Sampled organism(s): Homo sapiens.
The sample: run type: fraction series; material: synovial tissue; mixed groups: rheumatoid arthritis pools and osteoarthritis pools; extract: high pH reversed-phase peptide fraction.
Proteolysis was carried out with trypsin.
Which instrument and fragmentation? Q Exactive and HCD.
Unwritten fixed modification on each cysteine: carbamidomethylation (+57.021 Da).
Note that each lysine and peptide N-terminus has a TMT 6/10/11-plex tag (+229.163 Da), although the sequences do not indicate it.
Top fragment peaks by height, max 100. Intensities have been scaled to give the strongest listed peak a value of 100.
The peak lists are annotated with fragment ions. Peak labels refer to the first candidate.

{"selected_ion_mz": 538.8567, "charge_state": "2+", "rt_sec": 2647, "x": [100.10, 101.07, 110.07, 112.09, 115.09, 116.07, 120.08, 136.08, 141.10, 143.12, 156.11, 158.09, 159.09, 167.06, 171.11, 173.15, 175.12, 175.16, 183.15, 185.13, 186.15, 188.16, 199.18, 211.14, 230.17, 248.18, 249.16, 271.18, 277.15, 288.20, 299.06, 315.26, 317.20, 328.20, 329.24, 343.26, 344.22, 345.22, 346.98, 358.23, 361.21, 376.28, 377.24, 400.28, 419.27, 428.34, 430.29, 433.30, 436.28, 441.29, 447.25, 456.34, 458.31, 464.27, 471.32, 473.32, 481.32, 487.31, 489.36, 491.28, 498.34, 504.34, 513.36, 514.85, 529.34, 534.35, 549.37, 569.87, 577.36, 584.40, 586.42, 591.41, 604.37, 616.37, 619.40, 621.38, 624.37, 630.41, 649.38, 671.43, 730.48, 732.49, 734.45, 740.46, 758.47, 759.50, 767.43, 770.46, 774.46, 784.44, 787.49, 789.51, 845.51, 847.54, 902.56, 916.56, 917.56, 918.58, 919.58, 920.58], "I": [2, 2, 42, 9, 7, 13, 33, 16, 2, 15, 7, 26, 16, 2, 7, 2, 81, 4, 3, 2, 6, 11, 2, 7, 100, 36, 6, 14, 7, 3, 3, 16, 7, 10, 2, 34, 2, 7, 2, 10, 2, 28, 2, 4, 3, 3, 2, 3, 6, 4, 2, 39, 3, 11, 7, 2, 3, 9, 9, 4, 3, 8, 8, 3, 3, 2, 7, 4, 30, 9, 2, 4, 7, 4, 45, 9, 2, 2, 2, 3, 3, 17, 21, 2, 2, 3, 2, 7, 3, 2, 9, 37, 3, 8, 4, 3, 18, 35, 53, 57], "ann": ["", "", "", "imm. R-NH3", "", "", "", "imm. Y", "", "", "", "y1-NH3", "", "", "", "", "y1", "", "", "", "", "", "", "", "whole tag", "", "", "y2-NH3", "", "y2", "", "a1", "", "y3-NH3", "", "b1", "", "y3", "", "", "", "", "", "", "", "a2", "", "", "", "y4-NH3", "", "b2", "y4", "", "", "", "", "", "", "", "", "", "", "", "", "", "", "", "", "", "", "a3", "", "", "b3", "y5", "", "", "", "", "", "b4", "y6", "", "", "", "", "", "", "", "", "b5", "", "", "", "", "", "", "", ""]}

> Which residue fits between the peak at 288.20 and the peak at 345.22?
Peak-to-peak difference 57.02; matches glycine (G), residue mass 57.02.

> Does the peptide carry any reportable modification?
Nope.

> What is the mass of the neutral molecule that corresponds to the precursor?
The neutral mass is 1075.699 Da, from (m/z − 1.00728) × 2.

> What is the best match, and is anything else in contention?
LLYLGIR
Estimated probability: 99%